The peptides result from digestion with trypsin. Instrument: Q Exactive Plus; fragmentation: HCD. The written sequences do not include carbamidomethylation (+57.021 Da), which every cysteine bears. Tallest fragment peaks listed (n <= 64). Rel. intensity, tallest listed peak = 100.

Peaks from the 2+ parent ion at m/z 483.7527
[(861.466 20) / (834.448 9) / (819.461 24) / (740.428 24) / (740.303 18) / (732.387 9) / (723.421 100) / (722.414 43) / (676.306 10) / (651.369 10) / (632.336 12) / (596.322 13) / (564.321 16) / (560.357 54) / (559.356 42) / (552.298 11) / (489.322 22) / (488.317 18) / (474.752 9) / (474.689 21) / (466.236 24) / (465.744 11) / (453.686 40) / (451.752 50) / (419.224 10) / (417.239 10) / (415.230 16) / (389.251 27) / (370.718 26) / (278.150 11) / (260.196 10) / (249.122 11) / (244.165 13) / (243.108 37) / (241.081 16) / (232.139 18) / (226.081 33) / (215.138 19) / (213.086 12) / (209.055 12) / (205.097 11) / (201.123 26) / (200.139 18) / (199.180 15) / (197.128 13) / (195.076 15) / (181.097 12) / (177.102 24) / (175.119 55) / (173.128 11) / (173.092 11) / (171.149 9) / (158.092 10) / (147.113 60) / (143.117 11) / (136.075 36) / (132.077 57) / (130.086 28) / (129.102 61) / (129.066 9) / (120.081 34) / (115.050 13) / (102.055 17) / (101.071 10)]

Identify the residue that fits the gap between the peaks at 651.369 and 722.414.
The spacing comes out at 71.045. That corresponds to alanine (A), residue mass 71.037.

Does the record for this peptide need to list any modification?
Yes, it carries oxidation on M1.

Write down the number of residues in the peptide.
8 residues long.

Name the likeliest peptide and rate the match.
M[Oxidation]PAVEYIK (confidence 99%)

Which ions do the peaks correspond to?
imm. E (102.055); y1-H2O (129.102); y1-NH3 (130.086); imm. Y (136.075); y1 (147.113); b2-CH4SO (181.097); y2 (260.196); precursor-CH4SO^2 (451.752); y4 (552.298); y5 (651.369); y6 (722.414); y7 (819.461)

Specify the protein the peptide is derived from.
Uncharacterized protein (AXG93_4601s1160, A0A176VZ45), residues 353 to 360 (shared; other genes: 1).

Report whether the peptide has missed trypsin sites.
There are none.

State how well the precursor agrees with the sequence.
Expected m/z 483.7519; deviation +1.7 ppm.